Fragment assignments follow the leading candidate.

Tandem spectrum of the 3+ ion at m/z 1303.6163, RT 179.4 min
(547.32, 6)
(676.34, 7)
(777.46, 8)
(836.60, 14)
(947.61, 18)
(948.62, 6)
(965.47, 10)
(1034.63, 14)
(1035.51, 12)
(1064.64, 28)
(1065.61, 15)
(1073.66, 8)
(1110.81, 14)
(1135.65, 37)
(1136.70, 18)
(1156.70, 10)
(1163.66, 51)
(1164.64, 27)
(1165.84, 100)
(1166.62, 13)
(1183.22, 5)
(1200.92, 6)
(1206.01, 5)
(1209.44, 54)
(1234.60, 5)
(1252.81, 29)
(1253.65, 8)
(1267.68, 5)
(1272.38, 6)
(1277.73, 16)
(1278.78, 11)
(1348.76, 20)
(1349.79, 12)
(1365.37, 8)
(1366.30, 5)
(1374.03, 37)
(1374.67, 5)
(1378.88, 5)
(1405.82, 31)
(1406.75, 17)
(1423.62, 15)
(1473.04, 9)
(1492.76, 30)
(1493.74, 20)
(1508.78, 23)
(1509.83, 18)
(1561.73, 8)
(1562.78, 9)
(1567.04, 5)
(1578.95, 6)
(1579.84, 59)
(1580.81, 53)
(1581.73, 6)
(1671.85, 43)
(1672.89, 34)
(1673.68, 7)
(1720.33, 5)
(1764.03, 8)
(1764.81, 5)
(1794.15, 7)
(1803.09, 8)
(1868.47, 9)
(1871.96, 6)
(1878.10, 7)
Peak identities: 547.32 -> y4, 676.34 -> y5, 777.46 -> y6, 836.60 -> b5 or y15++, 947.61 -> y8, 948.62 -> y8 isotope, 965.47 -> b6, 1034.63 -> y9, 1035.51 -> y9 isotope, 1064.64 -> b7, 1065.61 -> b7 isotope, 1073.66 -> y19++, 1110.81 -> b18-H2O++, 1135.65 -> y10, 1136.70 -> y10 isotope, 1156.70 -> y21-H2O++, 1163.66 -> b8, 1164.64 -> b8 isotope, 1165.84 -> y21++, 1209.44 -> y22++, 1234.60 -> y11, 1252.81 -> y23++, 1272.38 -> b20-H2O++, 1277.73 -> b9, 1278.78 -> b9 isotope, 1348.76 -> y13, 1349.79 -> y13 isotope, 1374.03 -> y25++, 1378.88 -> b23-H2O++, 1405.82 -> b10, 1406.75 -> b10 isotope, 1423.62 -> y26++, 1473.04 -> y27++ or b25-H2O++, 1492.76 -> b11, 1493.74 -> b11 isotope, 1508.78 -> y14, 1509.83 -> y14 isotope, 1567.04 -> b27++, 1579.84 -> b12, 1580.81 -> b12 isotope, 1671.85 -> y15, 1672.89 -> y15 isotope, 1764.03 -> b14, 1871.96 -> y17, 1878.10 -> b15
Top hit: [+229.1629]-QLSYDEVVNQSSPSNC[+57.0215]TVYC[+57.0215]GGVTSGLTEQLMR (high, 99%)
Modified residues: a TMT 6/10/11-plex tag on the N-terminus, carbamidomethylation on C16 and carbamidomethylation on C20
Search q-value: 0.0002
Source protein: Cytotoxic granule associated RNA binding protein TIA1 (TIA1, P31483)
Residues: 199-231

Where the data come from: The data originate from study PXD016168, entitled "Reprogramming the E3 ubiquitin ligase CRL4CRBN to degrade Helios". Species: Homo sapiens. The sample: run type: fraction series; strain: Jurkat; material: cells; health: T-cell acute lymphoblastic leukemia cell line; time: 4 hours; tmt channels: vehicle (DMSO) x3, ALV1 1 µM, ALV2 1 µM; fraction: 22. Proteolysis was carried out with trypsin. Run on Orbitrap Fusion Lumos, fragmented with CID. Fragment masses are of low resolution, good to about 0.5 m/z.